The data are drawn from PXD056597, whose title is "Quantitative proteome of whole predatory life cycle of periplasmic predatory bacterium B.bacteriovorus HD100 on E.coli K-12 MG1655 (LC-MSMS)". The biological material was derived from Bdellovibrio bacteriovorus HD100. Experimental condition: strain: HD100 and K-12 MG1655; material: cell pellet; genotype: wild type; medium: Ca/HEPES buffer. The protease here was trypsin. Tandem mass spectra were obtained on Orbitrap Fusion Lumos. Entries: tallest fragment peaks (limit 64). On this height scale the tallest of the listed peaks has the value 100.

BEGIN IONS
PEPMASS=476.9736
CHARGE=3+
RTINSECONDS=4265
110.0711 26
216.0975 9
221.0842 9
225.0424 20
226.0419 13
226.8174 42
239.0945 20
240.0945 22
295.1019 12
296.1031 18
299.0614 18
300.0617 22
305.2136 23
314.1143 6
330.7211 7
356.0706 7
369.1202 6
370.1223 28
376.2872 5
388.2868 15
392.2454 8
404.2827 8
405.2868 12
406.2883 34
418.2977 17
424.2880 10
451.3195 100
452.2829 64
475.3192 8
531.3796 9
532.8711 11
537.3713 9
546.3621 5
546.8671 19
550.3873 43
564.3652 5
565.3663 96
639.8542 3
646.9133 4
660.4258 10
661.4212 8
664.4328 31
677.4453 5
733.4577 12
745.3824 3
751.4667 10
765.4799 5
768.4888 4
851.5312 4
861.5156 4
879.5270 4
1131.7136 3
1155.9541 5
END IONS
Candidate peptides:
- [TMTpro]-FLVSQVK[TMTpro] 98%
Matched intensity: 48%
Bond coverage: 6 of 6
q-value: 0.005
Protein: NAD kinase (nadK, Q6MII5)
Order taken from the database: none
Fragment assignments: int(SQ) = 216.0975, cleaved tag = 305.2136, a1+ = 424.2880, y1+ = 451.3195, b1+ = 452.2829, a2+ = 537.3713, y2+ = 550.3873, b2+ = 565.3663, y3-NH3+ = 661.4212, b3+ = 664.4328, b4-H2O+ = 733.4577, b4+ = 751.4667, y4+ = 765.4799, a5+ = 851.5312, b5-H2O+ = 861.5156, b5+ = 879.5270